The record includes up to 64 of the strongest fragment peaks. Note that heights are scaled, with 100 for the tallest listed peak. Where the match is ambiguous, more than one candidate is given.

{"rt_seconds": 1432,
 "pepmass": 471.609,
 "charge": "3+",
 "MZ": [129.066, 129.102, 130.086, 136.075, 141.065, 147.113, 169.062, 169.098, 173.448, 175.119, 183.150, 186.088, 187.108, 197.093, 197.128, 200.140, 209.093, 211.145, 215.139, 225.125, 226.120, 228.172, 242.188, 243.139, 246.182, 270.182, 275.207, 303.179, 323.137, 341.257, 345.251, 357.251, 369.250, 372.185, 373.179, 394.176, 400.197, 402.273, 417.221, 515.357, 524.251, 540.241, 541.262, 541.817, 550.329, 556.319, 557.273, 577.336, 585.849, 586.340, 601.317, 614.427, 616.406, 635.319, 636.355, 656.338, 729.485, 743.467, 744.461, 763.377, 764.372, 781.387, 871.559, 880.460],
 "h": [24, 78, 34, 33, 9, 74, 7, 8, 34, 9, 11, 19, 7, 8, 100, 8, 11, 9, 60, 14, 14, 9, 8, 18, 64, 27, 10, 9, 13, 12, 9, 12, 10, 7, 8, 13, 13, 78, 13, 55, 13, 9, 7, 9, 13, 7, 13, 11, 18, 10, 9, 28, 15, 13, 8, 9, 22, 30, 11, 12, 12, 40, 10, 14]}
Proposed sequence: EIANNKEVLGVVK
Est. probability: 99%
Formula: C62H109N17O20; Calculated mass: 1411.8035 Da; Share of listed intensity explained: 56%; Backbone bonds with an ion: 10 of 12; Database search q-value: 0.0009; Protein match: Alanine racemase (alr, D5RC99); Precursor neutral mass: 1411.805 Da
Marked peaks: y1 at 147.113, y2 at 246.182, y3 at 345.251, y4 at 402.273, y5 at 515.357, y6 at 614.427, y7 at 743.467, y8 at 871.559, y10++ at 550.329, y11++ at 585.849, b7++ at 400.197, y1-H2O at 129.102, y1-NH3 at 130.086, y2-H2O at 228.172, y10-NH3++ at 541.817, y11-NH3++ at 577.336, b2-H2O at 225.125, b5-H2O at 524.251, b7-H2O at 781.387, b8-H2O at 880.460, a2 at 215.139, internal-AN at 186.088, internal-VLG at 270.182, internal-VLGV at 369.250

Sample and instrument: Sample: Fusobacterium nucleatum subsp. nucleatum ATCC 23726. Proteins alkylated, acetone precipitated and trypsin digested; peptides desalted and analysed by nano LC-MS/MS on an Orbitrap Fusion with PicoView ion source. Recorded for this sample: strain: ATCC 23726. Enzyme used for proteolysis: trypsin. Which instrument and fragmentation? Orbitrap Fusion and HCD.